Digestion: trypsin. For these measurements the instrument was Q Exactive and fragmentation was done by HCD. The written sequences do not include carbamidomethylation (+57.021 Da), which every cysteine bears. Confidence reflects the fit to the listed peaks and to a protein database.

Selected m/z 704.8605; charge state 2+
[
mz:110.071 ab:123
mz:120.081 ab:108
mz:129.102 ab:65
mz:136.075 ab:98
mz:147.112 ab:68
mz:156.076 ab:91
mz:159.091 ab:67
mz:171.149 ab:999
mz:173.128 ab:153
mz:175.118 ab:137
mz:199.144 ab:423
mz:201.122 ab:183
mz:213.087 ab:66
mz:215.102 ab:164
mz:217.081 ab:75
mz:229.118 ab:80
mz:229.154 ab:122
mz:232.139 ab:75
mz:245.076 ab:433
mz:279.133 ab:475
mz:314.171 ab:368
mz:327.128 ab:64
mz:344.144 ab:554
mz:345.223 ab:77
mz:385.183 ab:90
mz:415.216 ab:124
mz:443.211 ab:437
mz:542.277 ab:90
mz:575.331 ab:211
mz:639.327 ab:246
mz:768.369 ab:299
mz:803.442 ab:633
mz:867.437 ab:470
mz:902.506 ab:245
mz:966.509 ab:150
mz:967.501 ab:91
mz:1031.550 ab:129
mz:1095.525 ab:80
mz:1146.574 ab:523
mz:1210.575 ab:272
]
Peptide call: VVDEVVEFM(ox)LGR (0.99)
Explained intensity: 82%
Backbone bonds with an ion: 9 of 11
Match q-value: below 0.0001
Measured neutral mass: 1407.706 Da
Stretches of unproven order: F8-M9
Fragment ions:
120.081  imm(F)
171.149  a2+
175.118  y1+
199.144  b2+
201.122  int. EV-CO
215.102  int. VD
217.081  int. DE-CO
229.118  int. EV
232.139  y2+
245.076  int. DE
314.171  b3+
344.144  int. VDE
345.223  y3+
415.216  a4+
443.211  b4+
542.277  b5+
575.331  y5-CH4SO+
639.327  y5+
768.369  y6+
803.442  y7-CH4SO+
867.437  y7+
902.506  y8-CH4SO+
966.509  y8+
1031.550  y9-CH4SO+
1146.574  y10-CH4SO+
1210.575  y10+